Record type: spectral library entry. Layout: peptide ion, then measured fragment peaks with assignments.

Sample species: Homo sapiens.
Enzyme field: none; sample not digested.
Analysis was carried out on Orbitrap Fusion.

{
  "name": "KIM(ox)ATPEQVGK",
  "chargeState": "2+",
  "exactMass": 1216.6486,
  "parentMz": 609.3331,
  "mz_array": [101.071,101.107,110.608,113.108,114.335,122.322,124.364,129.102,130.086,130.165,134.936,134.943,141.311,142.726,147.113,165.181,173.439,186.124,197.165,204.134,219.080,227.102,242.186,287.946,303.203,317.248,317.271,355.162,359.955,387.682,389.225,414.236,422.362,422.398,456.208,490.197,499.267,533.310,543.297,545.314,561.307,577.333,600.330,605.717,612.348,640.331,641.883,657.357,758.404,787.401,804.435,829.444,851.464,881.135,881.239,881.344,912.479,915.460,950.532,976.479,1024.606,1025.563,1089.554,1217.660],
  "intensity_array": [0.04,0.02,0.02,0.02,0.02,0.03,0.02,0.79,0.04,0.02,0.03,0.03,0.02,0.03,0.08,0.03,0.24,0.05,0.14,0.33,0.05,0.05,0.06,0.04,0.17,0.06,0.08,0.19,0.04,0.04,0.05,0.05,0.09,0.05,0.05,0.18,0.06,0.05,0.09,0.13,0.34,0.19,0.07,0.06,0.42,0.05,0.05,0.79,0.25,0.25,0.05,0.36,0.08,0.07,0.13,0.10,0.62,0.34,0.06,0.50,0.06,0.32,0.06,1.00],
  "assignment": ["imm. Q","a1","","","","","","y1-H2O","y1-NH3","","","","","","y1","","","y2-H2O","","y2","","","b2","","y3","","","int(PEQ)","","","b3","y4-NH3","","","int(TPEQ)","","","a5","b5-H2O","","b5","parent-CH4SO^2","parent-H2O^2","","","y6-NH3","","y6","y7","b7","","y8","b8-CH4SO","","","","y9-CH4SO","b8","b9-CH4SO","y9","","y10-CH4SO","y10","parent"]
}
Confidence in the match: 0.99

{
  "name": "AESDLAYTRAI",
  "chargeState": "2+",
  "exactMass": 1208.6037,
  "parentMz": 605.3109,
  "mz_array": [102.054,110.071,116.071,120.080,129.102,134.448,136.076,143.082,143.270,155.082,156.307,169.133,171.077,173.092,173.441,174.550,185.129,189.087,197.128,201.087,201.123,228.134,235.109,241.129,284.409,296.088,316.091,316.119,316.152,332.109,342.213,359.241,385.136,387.187,403.147,420.819,420.895,420.925,427.180,460.288,475.232,492.255,510.268,516.231,570.365,581.303,596.760,623.352,676.378,694.389,797.211,807.473,811.376,878.108,896.451,922.498,991.525,1009.532,1019.500],
  "intensity_array": [0.09,0.02,0.02,0.02,0.05,0.01,0.17,0.02,0.01,0.09,0.01,0.02,0.02,0.34,0.08,0.01,0.02,0.02,0.02,0.29,0.01,0.01,0.02,0.02,0.02,0.02,0.04,0.02,0.03,0.02,0.02,0.02,0.05,0.02,0.04,0.03,0.03,0.02,0.02,0.20,0.04,0.03,0.03,0.02,0.04,0.03,0.02,0.59,0.03,1.00,0.02,0.46,0.02,0.04,0.04,0.24,0.04,0.72,0.04],
  "assignment": ["imm. E","","","","","","imm. Y","","","","","","","a2","","","y2-H2O","","","b2","","","int(AY)","","","","","","int(SDL)","int(ESD)","y3-NH3","y3","b4-H2O","int(SDLA)","b4","","","","","y4","","int(AYTR)","","b5","","","","y5","y6-H2O","y6","","y7","","","","y8","y9-H2O","y9",""]
}
Confidence in the match: 0.99

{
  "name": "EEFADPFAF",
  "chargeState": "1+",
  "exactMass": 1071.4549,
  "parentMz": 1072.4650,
  "mz_array": [166.087,169.074,173.437,173.446,191.118,199.780,201.086,213.087,217.134,219.113,231.098,237.123,241.082,245.129,259.093,262.156,281.182,284.125,284.455,285.108,310.139,316.166,317.541,317.569,317.591,334.140,342.145,348.155,360.155,384.192,388.150,406.162,422.697,422.757,422.796,422.863,431.193,445.206,449.206,471.591,481.244,508.209,627.799,881.945,882.111,882.212,1042.227],
  "intensity_array": [0.04,0.02,0.10,0.28,0.07,0.03,0.06,0.08,1.00,0.24,0.13,0.12,0.13,0.84,0.38,0.05,0.04,0.05,0.04,0.05,0.04,0.66,0.04,0.04,0.05,0.29,0.07,0.04,0.37,0.06,0.42,0.12,0.04,0.08,0.07,0.05,0.20,0.04,0.04,0.05,0.36,0.04,0.05,0.08,0.09,0.09,0.06],
  "assignment": ["y1","","","","","","","","","y2-H2O","a2","y2","","","b2","","","","","","","","","","","","","","","y3","","b3","","","","","","","","","y4","","","","","",""]
}
Confidence in the match: 0.99

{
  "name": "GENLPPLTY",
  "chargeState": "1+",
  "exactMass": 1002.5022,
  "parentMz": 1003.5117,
  "mz_array": [159.077,167.118,183.149,187.072,195.113,200.140,211.144,215.139,280.202,283.104,283.129,284.124,294.181,301.115,308.161,308.197,312.192,365.219,365.255,369.177,381.141,381.249,386.204,391.234,398.168,409.245,414.198,427.256,466.231,475.256,483.257,493.266,494.225,511.252,546.293,572.309,580.309,590.319,595.311,608.305,693.394,709.352,721.389,794.442,822.437],
  "intensity_array": [0.01,0.01,0.04,0.04,0.03,0.01,0.06,0.02,0.01,0.01,0.06,0.01,0.01,0.11,0.01,0.12,0.04,0.02,0.01,0.03,0.01,0.01,0.03,0.04,0.06,0.09,0.02,0.06,0.02,0.04,0.06,0.14,0.01,0.04,0.01,0.08,0.02,1.00,0.01,0.02,0.06,0.03,0.02,0.06,0.02],
  "assignment": ["a2","int(PP-CO)","int(LP-CO)","b2","int(PP)","","int(LP)","int(LT)","","","y2","","int(PLT-H2O)","b3","","int(LPP)","int(PLT)","","","","","","a4","","","int(PPLT)","b4","","","y4-H2O","a5","y4","b5-NH3","b5","","y5-H2O","a6","y5","","b6","a7","","b7","a8","b8"]
}
Confidence in the match: 0.99

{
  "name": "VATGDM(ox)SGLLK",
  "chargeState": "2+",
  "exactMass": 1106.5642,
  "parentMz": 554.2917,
  "mz_array": [101.070,114.055,129.102,130.087,131.082,143.118,145.098,147.113,159.077,159.113,171.113,173.092,173.443,242.114,258.145,260.197,317.490,317.522,373.282,418.714,422.683,430.304,463.752,469.237,471.524,474.231,488.764,489.256,495.753,513.230,517.335,525.305,529.172,545.283,579.855,600.371,614.279,660.268,664.372,666.394,678.280,712.410,715.397,738.382,772.421,777.429,779.400,780.388,795.438,836.419,842.175,849.444,866.474,873.469,881.909,882.028,883.452,926.498,937.466,944.507,947.454,977.505,990.499,1008.505],
  "intensity_array": [0.12,0.09,0.25,0.17,0.04,0.63,0.05,0.26,0.10,0.05,0.44,0.06,0.43,0.19,0.04,0.17,0.05,0.04,0.06,0.04,0.04,0.06,0.07,0.23,0.04,0.15,0.04,0.06,0.28,0.05,0.24,0.05,0.05,0.05,0.04,0.24,0.07,0.07,0.28,0.23,0.09,0.06,0.34,0.05,0.68,0.09,0.31,0.05,0.37,1.00,0.05,0.05,0.40,0.90,0.05,0.08,0.07,0.07,0.94,0.34,0.14,0.09,0.08,0.35],
  "assignment": ["","","y1-H2O","y1-NH3","int(TG-CO)","a2","int(AT-CO)","y1","int(TG)","","b2","int(AT)","","","int(SGL)","y2","","","y3","y8^2","","y4","","y9^2","","","","","y10-H2O^2","","y5","","","parent-H2O^2","","y6-CH4SO","b7-CH4SO","b7-H2O","y6","","b7","","y7-CH4SO","","y8-CH4SO","","y7","","","y8","","","","y9-CH4SO","","","","","y9","y10-CH4SO","","","y10-H2O","y10"]
}
Confidence in the match: 0.99